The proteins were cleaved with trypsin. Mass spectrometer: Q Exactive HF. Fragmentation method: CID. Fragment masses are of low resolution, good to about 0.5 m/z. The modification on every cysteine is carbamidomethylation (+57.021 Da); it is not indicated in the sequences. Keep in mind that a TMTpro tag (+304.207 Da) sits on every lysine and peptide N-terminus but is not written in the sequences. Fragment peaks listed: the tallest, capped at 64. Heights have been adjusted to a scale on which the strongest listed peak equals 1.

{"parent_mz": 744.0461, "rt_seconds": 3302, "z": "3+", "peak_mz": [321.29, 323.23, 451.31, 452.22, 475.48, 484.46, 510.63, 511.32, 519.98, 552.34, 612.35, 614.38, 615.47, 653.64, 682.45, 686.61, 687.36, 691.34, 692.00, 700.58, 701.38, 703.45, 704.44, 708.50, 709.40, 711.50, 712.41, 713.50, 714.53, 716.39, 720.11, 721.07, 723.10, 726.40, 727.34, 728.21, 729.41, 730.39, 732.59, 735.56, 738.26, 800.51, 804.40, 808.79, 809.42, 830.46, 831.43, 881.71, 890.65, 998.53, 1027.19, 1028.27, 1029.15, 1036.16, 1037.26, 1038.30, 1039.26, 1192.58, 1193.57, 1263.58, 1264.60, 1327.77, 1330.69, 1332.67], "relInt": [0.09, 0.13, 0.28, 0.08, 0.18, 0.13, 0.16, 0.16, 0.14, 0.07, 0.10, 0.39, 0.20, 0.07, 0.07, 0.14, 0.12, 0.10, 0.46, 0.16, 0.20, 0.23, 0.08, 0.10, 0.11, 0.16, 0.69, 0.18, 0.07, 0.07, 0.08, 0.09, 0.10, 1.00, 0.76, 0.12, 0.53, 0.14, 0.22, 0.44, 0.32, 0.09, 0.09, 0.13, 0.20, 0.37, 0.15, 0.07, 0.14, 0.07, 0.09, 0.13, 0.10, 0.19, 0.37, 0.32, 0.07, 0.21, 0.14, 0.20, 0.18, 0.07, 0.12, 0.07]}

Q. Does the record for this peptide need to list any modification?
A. No reportable modification.

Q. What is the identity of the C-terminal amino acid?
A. Lysine (K)

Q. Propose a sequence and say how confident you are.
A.
#1 NNAVTGSEDAHTDYK: near certain, 99%

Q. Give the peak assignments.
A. y1 = 451.31 | y1 isotope = 452.22 | y5^2+ = 484.46 | y6^2+ = 519.98 | y2 = 614.38 | y2 isotope = 615.47 | b11-H2O^2+ = 692.00 | b4 = 703.45 | b4 isotope = 704.44 | y3-NH3 = 712.41 | y3-NH3 isotope = 713.50 | y3 = 729.41 | y3 isotope = 730.39 | prec-H2O^3+ = 738.26 | b5 = 804.40 | b13^2+ = 808.79 | y4 = 830.46 | y4 isotope = 831.43 | b14^2+ = 890.65 | b9 = 1192.58 | b9 isotope = 1193.57 | b10 = 1263.58 | b10 isotope = 1264.60